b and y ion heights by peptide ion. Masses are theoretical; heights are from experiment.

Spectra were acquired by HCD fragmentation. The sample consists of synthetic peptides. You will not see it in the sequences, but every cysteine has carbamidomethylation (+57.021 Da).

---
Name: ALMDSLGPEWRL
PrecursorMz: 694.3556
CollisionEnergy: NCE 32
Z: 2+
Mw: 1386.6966
mz: [132.102, 185.128, 431.196, 474.282, 700.378, 757.399, 870.483, 957.515, 1072.542, 1203.583]
height: [107, 252, 44, 148, 375, 1000, 215, 330, 489, 310]
assignment: ["y1+", "b2+", "b4+", "y3+", "y5+", "y6+", "y7+", "y8+", "y9+", "y10+"]

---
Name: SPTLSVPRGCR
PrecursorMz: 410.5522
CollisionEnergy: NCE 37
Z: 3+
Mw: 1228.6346
mz: [175.119, 185.092, 286.140, 323.166, 335.150, 372.700, 392.171, 399.224, 416.216, 472.758, 486.256, 523.282, 528.269, 571.809, 645.325, 744.393, 831.425, 944.509]
height: [151, 154, 18, 204, 12, 82, 107, 13, 442, 536, 5, 1000, 130, 56, 79, 7, 41, 6]
assignment: ["y1+", "b2+", "b3+", "y5++", "y2+", "y6++", "y3+", "b4+", "y7++", "y8++", "b5+", "y9++", "b10++", "y10++", "y5+", "y6+", "y7+", "y8+"]

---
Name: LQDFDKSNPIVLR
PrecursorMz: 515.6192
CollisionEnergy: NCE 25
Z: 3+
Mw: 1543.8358
mz: [175.119, 194.139, 242.150, 288.203, 299.208, 356.229, 357.177, 374.187, 387.271, 399.745, 417.703, 463.793, 474.725, 500.355, 521.306, 523.251, 579.793, 594.840, 597.408, 619.272, 629.327, 652.354, 711.451, 716.383, 747.367, 798.483, 834.399, 926.578, 948.442, 1041.605, 1188.674]
height: [19, 1, 218, 26, 161, 4, 39, 1, 123, 2, 4, 38, 21, 35, 57, 22, 5, 133, 161, 12, 2, 1000, 23, 132, 3, 47, 8, 5, 27, 5, 1]
assignment: ["y1+", "y3++", "b2+", "y2+", "y5++", "y6++", "b3+", "b6++", "y3+", "y7++", "b7++", "y8++", "b8++", "y4+", "y9++", "b9++", "b10++", "y10++", "y5+", "b5+", "b11++", "y11++", "y6+", "y12++", "b6+", "y7+", "b7+", "y8+", "b8+", "y9+", "y10+"]

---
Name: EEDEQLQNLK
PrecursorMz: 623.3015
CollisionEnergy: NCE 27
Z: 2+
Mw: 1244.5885
mz: [147.113, 259.092, 260.197, 308.195, 372.224, 374.119, 374.240, 436.745, 494.259, 502.298, 503.162, 558.780, 615.382, 631.221, 743.441, 744.305, 872.484, 986.406, 987.511, 1099.490, 1116.553]
height: [307, 258, 229, 4, 44, 70, 636, 26, 47, 814, 60, 16, 1000, 54, 487, 42, 168, 13, 495, 19, 17]
assignment: ["y1+", "b2+", "y2+", "y5++", "y6++", "b3+", "y3+", "y7++", "y8++", "y4+", "b4+", "y9++", "y5+", "b5+", "y6+", "b6+", "y7+", "b8+", "y8+", "b9+", "y9+"]

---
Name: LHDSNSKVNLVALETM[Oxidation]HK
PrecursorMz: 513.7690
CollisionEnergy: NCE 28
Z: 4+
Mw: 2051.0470
mz: [147.113, 251.150, 266.631, 284.172, 331.152, 366.177, 370.196, 387.694, 403.219, 423.213, 426.898, 431.207, 441.227, 453.209, 472.747, 498.249, 532.255, 541.290, 554.791, 562.966, 567.252, 586.311, 601.309, 604.325, 635.845, 639.844, 646.995, 654.284, 661.297, 696.386, 743.408, 774.381, 845.419, 881.448, 944.487]
height: [41, 400, 74, 86, 17, 65, 13, 203, 22, 163, 15, 70, 62, 19, 71, 519, 370, 142, 1000, 21, 44, 61, 248, 230, 64, 397, 133, 120, 526, 66, 19, 361, 613, 46, 47]
assignment: ["y1+", "b2+", "y4++", "y2+", "y5++", "b3+", "b10+++", "y6++", "b11+++", "y7++", "b12+++", "y3+", "b8++", "b4+", "y8++", "b9++", "y4+", "b15+++", "b10++", "y15+++", "b5+", "y10++", "y16+++", "b11++", "y11++", "b12++", "y17+++", "b6+", "y5+", "b13++", "y13++", "y6+", "y7+", "b8+", "y8+"]

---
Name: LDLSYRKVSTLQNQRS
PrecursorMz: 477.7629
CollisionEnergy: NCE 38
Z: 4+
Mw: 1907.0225
mz: [106.050, 229.118, 262.151, 342.202, 390.210, 504.252, 580.823, 632.311, 740.405, 745.395, 783.921, 846.443, 933.475, 1032.543, 1163.642]
height: [291, 494, 152, 21, 313, 1000, 25, 562, 58, 83, 210, 40, 73, 35, 39]
assignment: ["y1+", "b2+", "y2+", "b3+", "y3+", "y4+", "y10++", "y5+", "y12++", "y6+", "y13++", "y7+", "y8+", "y9+", "b10+"]

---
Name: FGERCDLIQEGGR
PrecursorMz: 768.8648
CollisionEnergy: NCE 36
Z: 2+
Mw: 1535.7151
mz: [175.119, 205.097, 232.140, 289.162, 334.140, 383.153, 418.204, 439.695, 490.241, 546.263, 560.266, 602.299, 650.271, 659.347, 666.820, 695.331, 765.298, 772.431, 878.383, 887.458, 991.467, 1047.489, 1119.525, 1248.568, 1305.589, 1362.611]
height: [302, 196, 88, 769, 86, 32, 265, 22, 198, 425, 20, 477, 53, 389, 29, 64, 1000, 971, 505, 350, 447, 588, 253, 225, 23, 78]
assignment: ["y1+", "b2+", "y2+", "y3+", "b3+", "b6++", "y4+", "b7++", "b4+", "y5+", "b9++", "y10++", "b5+", "y6+", "y11++", "y12++", "b6+", "y7+", "b7+", "y8+", "b8+", "y9+", "b9+", "b10+", "b11+", "b12+"]

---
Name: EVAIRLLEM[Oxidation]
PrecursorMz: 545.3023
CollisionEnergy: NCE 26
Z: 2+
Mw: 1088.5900
mz: [166.053, 229.118, 295.096, 300.155, 395.728, 398.258, 408.180, 413.239, 431.247, 462.779, 480.781, 521.264, 569.341, 677.365, 682.425, 790.449, 795.509, 861.486, 924.551, 960.555]
height: [990, 298, 448, 116, 20, 4, 100, 23, 95, 10, 27, 65, 61, 453, 71, 253, 405, 1000, 310, 16]
assignment: ["y1+", "b2+", "y2+", "b3+", "y6++", "b7++", "y3+", "b4+", "y7++", "b8++", "y8++", "y4+", "b5+", "y5+", "b6+", "y6+", "b7+", "y7+", "b8+", "y8+"]